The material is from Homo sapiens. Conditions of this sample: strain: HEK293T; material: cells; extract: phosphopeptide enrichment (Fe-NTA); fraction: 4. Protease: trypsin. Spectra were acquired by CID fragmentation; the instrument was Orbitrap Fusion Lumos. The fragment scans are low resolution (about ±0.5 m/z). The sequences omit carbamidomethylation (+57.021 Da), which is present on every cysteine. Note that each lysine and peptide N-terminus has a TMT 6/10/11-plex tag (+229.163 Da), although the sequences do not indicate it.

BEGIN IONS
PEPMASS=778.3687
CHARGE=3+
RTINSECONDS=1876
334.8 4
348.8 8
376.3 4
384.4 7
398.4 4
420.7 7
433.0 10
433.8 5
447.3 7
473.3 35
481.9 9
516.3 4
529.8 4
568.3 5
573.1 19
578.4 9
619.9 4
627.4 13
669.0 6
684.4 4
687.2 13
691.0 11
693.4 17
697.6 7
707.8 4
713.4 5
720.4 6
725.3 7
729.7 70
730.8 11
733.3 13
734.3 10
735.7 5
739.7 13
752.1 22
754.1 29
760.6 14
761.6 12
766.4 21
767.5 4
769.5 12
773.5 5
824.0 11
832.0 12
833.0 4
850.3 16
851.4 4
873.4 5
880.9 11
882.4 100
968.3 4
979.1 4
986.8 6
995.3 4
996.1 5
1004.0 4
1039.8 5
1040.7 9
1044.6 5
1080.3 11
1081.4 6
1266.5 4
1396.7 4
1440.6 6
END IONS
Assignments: [(573.1, "y5"), (687.2, "y6 +N"), (850.3, "y7 +Y"), (1080.3, "y9 +TE"), (1266.5, "y11 +GE"), (1440.6, "y13 +SS"), (447.3, "b5^2+"), (627.4, "b9^2+"), (824.0, "b12^2+ +TEY"), (880.9, "b13^2+ +N"), (1044.6, "b16^2+ +PTE"), (568.3, "b3-H3PO4"), (348.8, "b4-H3PO4^2+"), (398.4, "b5-H3PO4^2+"), (882.4, "b6-H3PO4"), (578.4, "b9-H3PO4^2+"), (693.4, "b11-H3PO4^2+"), (733.3, "b11-H2O^2+"), (832.0, "b13-H3PO4^2+"), (995.3, "b16-H3PO4^2+"), (851.4, "y7 isotope"), (1081.4, "y9 isotope")]
Rank 1: RIS[+79.9663]QVSSGETEYNPTEAR
Confidence: fairly high, 95%
Modified residues: phosphorylation on S3 | Elemental formula: C91[13C]4H155N27[15N]O38P | Matched intensity: 42% | Bonds covered: 7 of 17 | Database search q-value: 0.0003 | Protein match: Neurobeachin-like protein 2 (NBEAL2, Q6ZNJ1) | Taxon: Homo sapiens